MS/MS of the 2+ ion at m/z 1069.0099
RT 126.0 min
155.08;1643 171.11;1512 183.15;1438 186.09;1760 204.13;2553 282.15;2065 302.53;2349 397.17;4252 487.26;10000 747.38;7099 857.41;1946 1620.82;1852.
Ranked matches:
- QGLDFFTEAFAYPYPWGK [tentative]
Precursor neutral mass: 2136.005 Da
Peak identities: internal GL at 171.11 | b2 at 186.09 | y2 at 204.13 | b3-NH3 at 282.15 | b4-NH3 at 397.17 | y4 at 487.26 | y6 at 747.38

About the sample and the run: Source species: Microbacterium sp. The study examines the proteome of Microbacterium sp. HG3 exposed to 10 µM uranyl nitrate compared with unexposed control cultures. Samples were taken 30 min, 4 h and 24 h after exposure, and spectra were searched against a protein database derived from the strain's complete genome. The sample: strain: HG3. Protease for the digest: trypsin. Spectrometer: Q Exactive HF.